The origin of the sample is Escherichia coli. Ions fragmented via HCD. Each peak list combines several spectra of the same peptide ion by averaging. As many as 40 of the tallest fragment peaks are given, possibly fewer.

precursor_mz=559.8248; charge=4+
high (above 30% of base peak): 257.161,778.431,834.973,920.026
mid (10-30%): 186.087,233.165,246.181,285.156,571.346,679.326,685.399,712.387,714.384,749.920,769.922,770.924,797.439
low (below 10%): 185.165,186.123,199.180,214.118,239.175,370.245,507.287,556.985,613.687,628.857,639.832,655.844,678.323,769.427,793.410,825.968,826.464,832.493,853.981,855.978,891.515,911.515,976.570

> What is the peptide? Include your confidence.
AGGVIGILGELDRAGLLNRDVK (confidence 99%)

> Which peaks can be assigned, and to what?
186.087,b3
214.118,GGV internal
246.181,y2
257.161,a4
285.156,b4
556.985,y15³⁺
571.346,y10²⁺
613.687,y17³⁺
628.857,y11²⁺
685.399,y12²⁺
749.920,y13²⁺
769.427,y14-H2O²⁺
769.922,y14-NH3²⁺
778.431,y14²⁺
825.968,y15-H2O²⁺
826.464,y15-NH3²⁺
834.973,y15²⁺
891.515,y16²⁺
911.515,y17-NH3²⁺
920.026,y17²⁺
976.570,y18²⁺

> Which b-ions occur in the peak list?
b3 and b4.

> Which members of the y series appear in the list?
y2, y10, y11, y12, y13, y14, y15, y16, y17 and y18.